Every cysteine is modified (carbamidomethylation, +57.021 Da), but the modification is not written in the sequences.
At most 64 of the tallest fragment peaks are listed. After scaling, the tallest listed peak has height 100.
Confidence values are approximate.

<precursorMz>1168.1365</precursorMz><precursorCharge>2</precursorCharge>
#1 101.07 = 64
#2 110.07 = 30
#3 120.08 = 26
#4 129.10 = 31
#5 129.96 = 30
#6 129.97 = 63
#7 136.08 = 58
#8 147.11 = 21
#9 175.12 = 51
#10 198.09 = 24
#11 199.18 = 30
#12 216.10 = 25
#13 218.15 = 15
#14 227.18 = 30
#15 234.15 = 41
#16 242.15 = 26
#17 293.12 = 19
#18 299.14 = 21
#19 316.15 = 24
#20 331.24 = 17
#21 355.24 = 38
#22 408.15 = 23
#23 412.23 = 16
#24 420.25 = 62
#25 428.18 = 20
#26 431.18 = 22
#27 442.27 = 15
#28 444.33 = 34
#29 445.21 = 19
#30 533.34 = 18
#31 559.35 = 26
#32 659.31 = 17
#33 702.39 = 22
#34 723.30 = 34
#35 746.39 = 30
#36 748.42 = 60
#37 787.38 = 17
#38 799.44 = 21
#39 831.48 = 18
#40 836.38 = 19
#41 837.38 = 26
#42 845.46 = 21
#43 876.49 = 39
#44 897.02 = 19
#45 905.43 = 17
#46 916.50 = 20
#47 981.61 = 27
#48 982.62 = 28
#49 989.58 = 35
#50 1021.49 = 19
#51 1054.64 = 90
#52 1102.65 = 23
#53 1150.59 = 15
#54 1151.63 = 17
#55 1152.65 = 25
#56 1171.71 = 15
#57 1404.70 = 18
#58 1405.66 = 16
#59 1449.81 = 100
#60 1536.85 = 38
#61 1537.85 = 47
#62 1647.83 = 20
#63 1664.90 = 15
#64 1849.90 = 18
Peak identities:
| m/z | ion |
|---|---|
| 101.07 | imm. Q |
| 129.10 | y1-H2O |
| 136.08 | imm. Y |
| 147.11 | y1 |
| 199.18 | a2 |
| 227.18 | b2 |
| 234.15 | y2 |
| 355.24 | b3 |
| 420.25 | y4 |
| 442.27 | b4 |
| 445.21 | QSTQ internal |
| 533.34 | y5 |
| 702.39 | PSYIIQ internal |
| 748.42 | y7 |
| 799.44 | b7 |
| 876.49 | y8 |
| 989.58 | y9 |
| 1102.65 | y10 |
| 1449.81 | y13 |
| 1536.85 | y14 |
| 1537.85 | y14 isotope |
| 1664.90 | y15 |
Assignment: LLQSTQQSPSYIIQSQISVSK (99%)
Modifications: none; Elemental formula: C102H171N27O35; Calculated monoisotopic mass: 2334.2431 Da; Mass error: +6.6 ppm; Bond coverage: 14 of 20; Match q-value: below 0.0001; From protein: Acetyltransferase component of pyruvate dehydrogenase complex (LAT1, Q5AGX8); Precursor neutral mass: 2334.258 Da

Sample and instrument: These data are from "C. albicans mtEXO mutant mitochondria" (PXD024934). Sample from Candida albicans. Sample conditions: material: isolated mitochondria; extract: FASP trypsin digest. Cleavage enzyme: trypsin. Data were collected with HCD fragmentation on LTQ Orbitrap Elite.